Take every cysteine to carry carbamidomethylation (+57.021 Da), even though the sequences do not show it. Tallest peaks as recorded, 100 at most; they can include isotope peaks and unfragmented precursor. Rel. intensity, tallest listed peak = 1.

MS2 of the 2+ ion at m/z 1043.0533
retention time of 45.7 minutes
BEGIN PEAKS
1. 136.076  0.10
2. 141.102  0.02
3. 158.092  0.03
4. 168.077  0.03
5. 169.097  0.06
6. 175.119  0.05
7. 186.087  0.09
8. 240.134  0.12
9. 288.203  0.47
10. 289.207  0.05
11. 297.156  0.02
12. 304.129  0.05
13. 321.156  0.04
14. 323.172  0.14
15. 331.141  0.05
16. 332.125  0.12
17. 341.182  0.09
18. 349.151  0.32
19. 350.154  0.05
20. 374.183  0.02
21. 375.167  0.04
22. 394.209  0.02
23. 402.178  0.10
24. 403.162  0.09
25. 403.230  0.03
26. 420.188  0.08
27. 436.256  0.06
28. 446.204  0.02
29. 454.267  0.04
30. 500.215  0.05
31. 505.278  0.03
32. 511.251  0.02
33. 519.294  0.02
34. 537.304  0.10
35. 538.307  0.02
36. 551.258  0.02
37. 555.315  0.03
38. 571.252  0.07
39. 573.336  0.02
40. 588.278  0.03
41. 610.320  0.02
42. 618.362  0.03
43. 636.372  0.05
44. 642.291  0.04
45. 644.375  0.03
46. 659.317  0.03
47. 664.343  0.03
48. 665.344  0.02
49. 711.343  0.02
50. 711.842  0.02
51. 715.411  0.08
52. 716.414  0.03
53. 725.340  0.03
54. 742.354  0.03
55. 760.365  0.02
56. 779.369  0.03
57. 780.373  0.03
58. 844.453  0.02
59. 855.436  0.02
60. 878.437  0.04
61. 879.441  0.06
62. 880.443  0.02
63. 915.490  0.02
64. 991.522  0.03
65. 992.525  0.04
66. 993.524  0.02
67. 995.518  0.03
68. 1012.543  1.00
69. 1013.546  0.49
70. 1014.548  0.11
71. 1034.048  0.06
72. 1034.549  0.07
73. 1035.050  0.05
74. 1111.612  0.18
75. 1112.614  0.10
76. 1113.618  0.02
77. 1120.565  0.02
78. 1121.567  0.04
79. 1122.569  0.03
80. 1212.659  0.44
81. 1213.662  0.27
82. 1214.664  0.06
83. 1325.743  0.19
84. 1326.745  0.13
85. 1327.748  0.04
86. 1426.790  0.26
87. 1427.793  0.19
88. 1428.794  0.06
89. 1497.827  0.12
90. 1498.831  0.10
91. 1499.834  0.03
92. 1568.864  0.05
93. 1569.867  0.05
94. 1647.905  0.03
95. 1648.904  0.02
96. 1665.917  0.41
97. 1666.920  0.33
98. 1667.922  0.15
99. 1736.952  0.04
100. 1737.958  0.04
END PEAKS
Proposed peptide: QGYAPAATITVPAEAAAVDLR, 99%
Formula: C92H149N25O30 | Precursor error: +0.9 ppm | Share of listed intensity explained: 87% | Backbone bonds with an ion: 18 of 20 | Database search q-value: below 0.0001 | Measured neutral mass: 2084.092 Da | Order not fixed by the main ion series: Q1-G2, A17-V18
Ion assignments: 136.08 immonium Y, 141.10 internal-AP-CO, 158.09 a2, 168.08 b2-H2O, 169.10 internal-AP, 175.12 y1, 186.09 b2, 240.13 internal-APA, 288.20 y2, 289.21 y2 iso1, 321.16 a3, 331.14 b3-H2O, 332.13 b3-NH3, 341.18 internal-PAAT, 349.15 b3, 350.15 b3 iso1, 402.18 b4-H2O, 403.16 b4-NH3, 403.23 y3, 420.19 b4, 454.27 internal-PAATI, 500.22 b5-NH3, 511.25 internal-PAEAAA, 555.32 internal-PAATIT, 571.25 b6-NH3, 573.34 y5, 588.28 b6, 642.29 b7-NH3, 644.38 y6, 659.32 b7, 715.41 y7, 716.41 y7 iso1, 742.35 b8-H2O, 760.37 b8, 844.45 y8, 855.44 b9-H2O, 915.49 y9, 995.52 y10-NH3, 1012.54 y10, 1013.55 y10 iso1, 1014.55 y10 iso2, 1034.05 p-H2O++, 1034.55 p-H2O++ iso1, 1035.05 p-H2O++ iso2, 1111.61 y11, 1112.61 y11 iso1, 1113.62 y11 iso2, 1212.66 y12, 1213.66 y12 iso1, 1214.66 y12 iso2, 1325.74 y13, 1326.75 y13 iso1, 1327.75 y13 iso2, 1426.79 y14, 1427.79 y14 iso1, 1428.79 y14 iso2, 1497.83 y15, 1498.83 y15 iso1, 1499.83 y15 iso2, 1568.86 y16, 1569.87 y16 iso1, 1647.91 y17-H2O, 1648.90 y17-H2O iso1, 1665.92 y17, 1666.92 y17 iso1, 1667.92 y17 iso2, 1736.95 y18, 1737.96 y18 iso1

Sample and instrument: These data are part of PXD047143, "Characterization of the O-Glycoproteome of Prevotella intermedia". The material is from Prevotella intermedia ATCC 25611 = DSM 20706. The sample: strain: ATCC 25611. Proteins were digested with trypsin. Instrument of acquisition: Orbitrap Fusion Lumos.